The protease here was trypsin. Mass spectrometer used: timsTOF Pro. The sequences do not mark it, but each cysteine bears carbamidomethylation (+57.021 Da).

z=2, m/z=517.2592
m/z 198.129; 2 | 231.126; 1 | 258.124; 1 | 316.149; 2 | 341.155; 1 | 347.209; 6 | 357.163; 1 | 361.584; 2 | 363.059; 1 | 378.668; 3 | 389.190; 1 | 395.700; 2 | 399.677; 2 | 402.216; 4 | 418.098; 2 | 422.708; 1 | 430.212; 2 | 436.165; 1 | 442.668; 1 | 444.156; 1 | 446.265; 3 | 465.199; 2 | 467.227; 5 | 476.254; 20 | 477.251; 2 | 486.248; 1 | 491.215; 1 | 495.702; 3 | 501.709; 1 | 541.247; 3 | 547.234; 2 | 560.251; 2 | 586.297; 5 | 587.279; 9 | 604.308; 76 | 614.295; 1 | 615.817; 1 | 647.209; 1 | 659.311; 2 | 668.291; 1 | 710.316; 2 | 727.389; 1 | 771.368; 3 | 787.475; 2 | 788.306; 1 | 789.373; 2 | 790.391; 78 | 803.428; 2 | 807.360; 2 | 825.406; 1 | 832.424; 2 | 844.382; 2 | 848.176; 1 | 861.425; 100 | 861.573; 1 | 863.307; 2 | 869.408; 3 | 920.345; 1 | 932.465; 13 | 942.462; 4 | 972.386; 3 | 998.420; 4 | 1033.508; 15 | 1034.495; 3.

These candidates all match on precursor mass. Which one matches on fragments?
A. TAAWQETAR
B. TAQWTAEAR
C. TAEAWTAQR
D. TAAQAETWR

Option A: TAAWQETAR. Matched b and y ions by option: 8 for A, 3 for B, 2 for C and 4 for D.

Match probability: 99%
Matched peaks:
- y3, 347.209
- y4, 476.254
- y5, 604.308
- y6, 790.391
- y6^2, 395.700
- y7, 861.425
- y8, 932.465
- b4, 430.212
- y5-H2O, 586.297
- y5-NH3, 587.279
- y7-NH3^2, 422.708
- b5-NH3, 541.247
- a4, 402.216
- parent, 1033.508
- int AW, 258.124